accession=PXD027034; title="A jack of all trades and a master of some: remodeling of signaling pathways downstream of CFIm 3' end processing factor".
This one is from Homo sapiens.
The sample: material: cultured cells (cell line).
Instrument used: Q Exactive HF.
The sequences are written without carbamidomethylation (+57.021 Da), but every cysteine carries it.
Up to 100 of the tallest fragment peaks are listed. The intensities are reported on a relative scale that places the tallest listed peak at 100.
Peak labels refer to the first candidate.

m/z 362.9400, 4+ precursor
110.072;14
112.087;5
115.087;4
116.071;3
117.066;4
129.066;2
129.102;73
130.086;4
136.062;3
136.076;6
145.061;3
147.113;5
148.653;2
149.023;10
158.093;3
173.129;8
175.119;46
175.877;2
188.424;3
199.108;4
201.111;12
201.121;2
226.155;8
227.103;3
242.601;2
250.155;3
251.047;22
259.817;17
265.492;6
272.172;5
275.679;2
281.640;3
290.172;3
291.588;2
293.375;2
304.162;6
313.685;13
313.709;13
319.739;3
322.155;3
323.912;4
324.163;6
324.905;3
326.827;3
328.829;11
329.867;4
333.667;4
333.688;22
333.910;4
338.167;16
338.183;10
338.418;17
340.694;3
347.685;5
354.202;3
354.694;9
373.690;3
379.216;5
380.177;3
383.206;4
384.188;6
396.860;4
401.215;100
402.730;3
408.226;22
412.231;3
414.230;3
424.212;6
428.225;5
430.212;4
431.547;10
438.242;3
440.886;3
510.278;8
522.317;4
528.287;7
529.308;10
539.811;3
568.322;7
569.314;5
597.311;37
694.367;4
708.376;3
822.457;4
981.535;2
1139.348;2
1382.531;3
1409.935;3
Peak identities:
ion	m/z
y3	401.215
y1	175.119
y5 2+	313.685
y3 2+	201.111
y4	529.308
y11-H3PO4 2+	568.322
y3-NH3	384.188
y2	304.162
imm. R-NH3	112.087
b9-H3PO4	822.457
b2-NH3	199.108
y3-H2O	383.206
y12 3+	440.886
y10-H3PO4 2+	539.811
y1-NH3	158.093
Interpretation: KSGGRLGS(+79.97)PKPER, 0.99
Mods: phosphorylation on S8; Formula: C57H102N21O21P; Mass error: +0.8 ppm; Cleavages seen: 6 of 12; Organism: Homo sapiens